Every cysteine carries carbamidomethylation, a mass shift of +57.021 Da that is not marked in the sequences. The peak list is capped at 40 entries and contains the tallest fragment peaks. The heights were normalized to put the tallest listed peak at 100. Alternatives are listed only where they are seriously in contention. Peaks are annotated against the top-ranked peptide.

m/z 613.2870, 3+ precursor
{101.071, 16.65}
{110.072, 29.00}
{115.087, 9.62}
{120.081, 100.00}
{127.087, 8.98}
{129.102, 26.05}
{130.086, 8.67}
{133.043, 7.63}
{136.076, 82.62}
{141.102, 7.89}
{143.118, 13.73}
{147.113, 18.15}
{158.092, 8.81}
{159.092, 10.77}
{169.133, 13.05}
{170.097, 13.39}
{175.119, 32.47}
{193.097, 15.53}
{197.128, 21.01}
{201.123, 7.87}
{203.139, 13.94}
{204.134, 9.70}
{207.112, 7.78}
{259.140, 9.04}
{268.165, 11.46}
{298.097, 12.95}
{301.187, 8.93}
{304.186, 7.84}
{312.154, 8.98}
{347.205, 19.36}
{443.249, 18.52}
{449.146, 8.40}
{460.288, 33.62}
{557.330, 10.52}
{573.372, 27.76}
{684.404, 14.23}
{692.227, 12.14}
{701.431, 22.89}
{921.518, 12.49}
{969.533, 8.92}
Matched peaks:
175.119: y1 +R
347.205: y3 +AT
460.288: y4 +L
573.372: y5 +L
701.431: y6 +Q
921.518: y8 +GY
692.227: b5
158.092: y1-NH3
259.140: y2-NH3
684.404: y6-NH3
207.112: a2
298.097: CH internal
101.071: immonium Q
110.072: immonium H
120.081: immonium F
133.043: immonium C(cam)
136.076: immonium Y
Best match: FSCHCPQGYQLLATR
Confidence in the match: confident
Chemical formula: C79H120N24O23S2 | Precursor error: -0.4 ppm | Share of listed intensity explained: 61% | Cleavages seen: 7 of 14 | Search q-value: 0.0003 | Order taken from the database: F1-C5, P6-Q7, G8-Y9, A13-T14

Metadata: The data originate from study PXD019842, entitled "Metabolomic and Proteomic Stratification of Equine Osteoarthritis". The sample under study is from Equus caballus. Recorded for this sample: material: synovial fluid; extract: ProteoMiner depleted. Protease used: trypsin. The mass spectrometer used for acquisition was Q Exactive.